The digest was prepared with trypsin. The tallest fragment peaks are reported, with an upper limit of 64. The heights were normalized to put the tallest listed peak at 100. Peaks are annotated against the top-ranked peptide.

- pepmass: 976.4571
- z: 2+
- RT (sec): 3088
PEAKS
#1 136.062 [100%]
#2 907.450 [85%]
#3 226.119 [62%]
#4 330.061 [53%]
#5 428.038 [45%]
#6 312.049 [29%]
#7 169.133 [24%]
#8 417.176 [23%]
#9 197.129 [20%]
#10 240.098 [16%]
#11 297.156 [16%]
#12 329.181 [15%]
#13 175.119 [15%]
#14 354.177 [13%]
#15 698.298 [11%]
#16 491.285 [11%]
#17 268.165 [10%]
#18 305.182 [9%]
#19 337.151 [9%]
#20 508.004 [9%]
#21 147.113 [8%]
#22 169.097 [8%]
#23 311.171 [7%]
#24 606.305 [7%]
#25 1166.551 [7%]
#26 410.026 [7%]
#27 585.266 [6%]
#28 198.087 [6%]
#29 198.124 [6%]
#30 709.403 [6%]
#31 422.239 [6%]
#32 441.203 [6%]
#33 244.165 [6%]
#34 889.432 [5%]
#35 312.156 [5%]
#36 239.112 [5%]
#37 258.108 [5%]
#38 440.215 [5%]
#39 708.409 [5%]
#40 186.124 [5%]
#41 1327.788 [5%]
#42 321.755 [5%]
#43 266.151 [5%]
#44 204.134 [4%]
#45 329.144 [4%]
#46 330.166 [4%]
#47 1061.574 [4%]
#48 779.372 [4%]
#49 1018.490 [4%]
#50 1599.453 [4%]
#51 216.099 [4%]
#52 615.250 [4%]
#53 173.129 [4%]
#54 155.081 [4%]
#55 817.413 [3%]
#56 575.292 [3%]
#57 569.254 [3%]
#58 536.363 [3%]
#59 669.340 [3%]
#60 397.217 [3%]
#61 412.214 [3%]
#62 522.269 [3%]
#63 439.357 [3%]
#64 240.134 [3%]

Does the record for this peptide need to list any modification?
No reportable modification.

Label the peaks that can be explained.
147.11 y(1), 204.13 y(2), 305.18 y(3), 491.29 y(5), 606.31 y(6), 907.45 y(9), 1166.55 y(11), 216.10 b(2), 329.18 b(3), 186.12 y(2)-H2O, 889.43 y(9)-H2O, 1018.49 y(10)-NH3, 198.09 b(2)-H2O, 311.17 b(3)-H2O, 312.16 b(3)-NH3, 440.22 b(4)-H2O, 441.20 b(4)-NH3, 569.25 b(5)-NH3, 698.30 b(6)-NH3, 329.14 internal QEA, 330.17 internal SLE, 417.18 internal PGFD

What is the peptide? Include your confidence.
1. QSLEQEAMQPGFDSVTGK (99%)

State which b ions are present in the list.
b2 and b3.